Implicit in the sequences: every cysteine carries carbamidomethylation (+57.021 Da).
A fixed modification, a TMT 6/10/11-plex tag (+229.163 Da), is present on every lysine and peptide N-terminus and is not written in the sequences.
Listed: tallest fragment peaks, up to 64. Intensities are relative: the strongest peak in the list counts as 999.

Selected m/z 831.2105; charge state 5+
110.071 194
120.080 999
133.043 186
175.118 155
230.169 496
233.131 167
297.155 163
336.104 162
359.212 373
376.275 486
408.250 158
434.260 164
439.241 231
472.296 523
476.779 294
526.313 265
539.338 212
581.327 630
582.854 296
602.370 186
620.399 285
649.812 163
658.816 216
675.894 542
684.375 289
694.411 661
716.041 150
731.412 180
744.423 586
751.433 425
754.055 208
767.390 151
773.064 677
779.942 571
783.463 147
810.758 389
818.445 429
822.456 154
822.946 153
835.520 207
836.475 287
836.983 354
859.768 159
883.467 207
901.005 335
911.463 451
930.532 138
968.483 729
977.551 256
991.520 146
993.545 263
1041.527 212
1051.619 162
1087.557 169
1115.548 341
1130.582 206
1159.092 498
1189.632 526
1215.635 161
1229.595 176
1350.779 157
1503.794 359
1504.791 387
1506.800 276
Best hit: GFFLGCGFNSAGMM(+15.99)LGGGCGQELAHWIVHGRPEK
Certainty: 50%
Other candidates: GFFLGCGFNSAGM(+15.99)MLGGGCGQELAHWIVHGRPEK (confidence 45%)
Positional isomers that this scan does not fully resolve.
From protein: Sarcosine dehydrogenase, mitochondrial (Sardh, Q99LB7)
Position in protein: 403-436
Fragment assignments for the first candidate: immonium H = 110.071; immonium F = 120.080; immonium C(cam) = 133.043; whole tag = 230.169; internal GMM(+15.99) = 336.104; y1 = 376.275; y5++ = 408.250; b2 = 434.260; y6++ = 476.779; y7++ = 526.313; b3 = 581.327; y8++ = 582.854; y3 = 602.370; y9++ = 675.894; b4 = 694.411; y16+++ = 716.041; y10++ = 744.423; b5 = 751.433; y18+++ = 754.055; y19+++ = 773.064; y11++ = 779.942; y20+++ = 810.758; y21+++ = 859.768; a6 = 883.467; y13++ = 901.005; b6 = 911.463; b7 = 968.483; y15++ = 993.545; y7 = 1051.619; a8 = 1087.557; b8 = 1115.548; y18++ = 1130.582; y19++ = 1159.092; y20++ = 1215.635; b9 = 1229.595; y9 = 1350.779
Probably mixed in: ELPDLEDLMK, charge 2, m/z 830.97; its peaks: b2 = 472.296; y3 = 620.399; b4 = 684.375; y6 = 977.551; b7 = 1041.527; y8 = 1189.632

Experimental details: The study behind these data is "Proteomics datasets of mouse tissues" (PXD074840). Species: Mus musculus. Conditions of this sample: strain: C57BL/6N; sex: male and female mixed in TMT set. Proteins were cut into peptides with trypsin. Setup: Orbitrap Exploris 240, HCD.